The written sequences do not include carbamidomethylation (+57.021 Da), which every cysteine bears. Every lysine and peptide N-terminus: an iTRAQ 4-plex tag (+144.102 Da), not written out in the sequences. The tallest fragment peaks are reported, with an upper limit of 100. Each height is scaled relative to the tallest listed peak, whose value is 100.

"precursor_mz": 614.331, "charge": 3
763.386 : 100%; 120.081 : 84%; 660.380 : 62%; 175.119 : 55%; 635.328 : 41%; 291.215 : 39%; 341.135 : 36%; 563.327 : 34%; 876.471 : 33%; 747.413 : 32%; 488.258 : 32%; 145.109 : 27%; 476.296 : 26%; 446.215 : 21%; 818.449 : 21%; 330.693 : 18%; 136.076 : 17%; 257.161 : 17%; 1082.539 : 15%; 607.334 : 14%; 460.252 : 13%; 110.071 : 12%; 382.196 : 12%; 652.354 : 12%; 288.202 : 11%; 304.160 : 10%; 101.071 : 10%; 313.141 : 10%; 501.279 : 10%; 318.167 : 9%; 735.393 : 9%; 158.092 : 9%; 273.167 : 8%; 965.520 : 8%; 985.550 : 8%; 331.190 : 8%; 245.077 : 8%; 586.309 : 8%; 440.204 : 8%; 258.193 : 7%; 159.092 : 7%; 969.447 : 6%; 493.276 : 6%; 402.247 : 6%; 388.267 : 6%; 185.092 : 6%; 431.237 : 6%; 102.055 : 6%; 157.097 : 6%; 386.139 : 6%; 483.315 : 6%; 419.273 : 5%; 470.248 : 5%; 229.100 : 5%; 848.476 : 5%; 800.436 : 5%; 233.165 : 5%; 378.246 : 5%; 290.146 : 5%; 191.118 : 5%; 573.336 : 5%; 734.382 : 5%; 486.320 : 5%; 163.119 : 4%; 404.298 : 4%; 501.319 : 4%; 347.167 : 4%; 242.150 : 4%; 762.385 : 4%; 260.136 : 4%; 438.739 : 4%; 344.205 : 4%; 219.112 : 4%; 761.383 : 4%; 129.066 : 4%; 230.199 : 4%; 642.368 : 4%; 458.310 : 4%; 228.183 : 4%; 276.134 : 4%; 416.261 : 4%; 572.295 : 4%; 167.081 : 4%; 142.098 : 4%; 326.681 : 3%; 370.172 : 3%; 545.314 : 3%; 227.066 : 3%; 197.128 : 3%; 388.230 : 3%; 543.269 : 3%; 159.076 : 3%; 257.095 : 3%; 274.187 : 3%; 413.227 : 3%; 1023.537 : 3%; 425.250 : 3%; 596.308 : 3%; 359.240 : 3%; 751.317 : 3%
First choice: QASGFQLFASPSGQK (secure)
Modifications: only the fixed ones
Chemical formula: C77[13C]6H129N21[15N]2O24
Calculated mass: 1839.9723 Da
Backbone bonds with an ion: 14 of 14
Source protein: Lactotransferrin (Ltf, P08071)
Position in protein: 300-314
Precursor neutral mass: 1839.971 Da
Ion assignments: y1 291.215, y2 419.273, y3 476.296, y4 563.327, y5 660.380, y5++ 330.693, y6 747.413, y7 818.449, y8 965.520, b1 273.167, b2 344.205, b3 431.237, b4 488.258, b5 635.328, b6 763.386, b7 876.471, b8 1023.537, y1-NH3 274.187, y2-NH3 402.247, y4-H2O 545.314, y5-H2O 642.368, y7-H2O 800.436, b3-H2O 413.227, b4-H2O 470.248, a5 607.334, a6 735.393, a7 848.476, int(SP-CO) 157.097, int(AS) 159.076, int(SP-H2O) 167.081, int(SP) 185.092, int(FA-CO) 191.118, int(FA) 219.112, int(QL) 242.150, int(FQ) 276.134, int(PSGQ) 370.172, int(QLFA) 460.252, imm Q 101.071, imm F 120.081, intact tag 145.109

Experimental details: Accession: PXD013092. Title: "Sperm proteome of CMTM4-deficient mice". Organism: Mus musculus. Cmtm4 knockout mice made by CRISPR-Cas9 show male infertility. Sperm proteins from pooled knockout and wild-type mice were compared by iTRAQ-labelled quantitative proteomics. Recorded for this sample: material: sperm; itraq mix: Cmtm4 knockout and wild type. Enzyme used for proteolysis: trypsin. Acquisition was done on Q Exactive.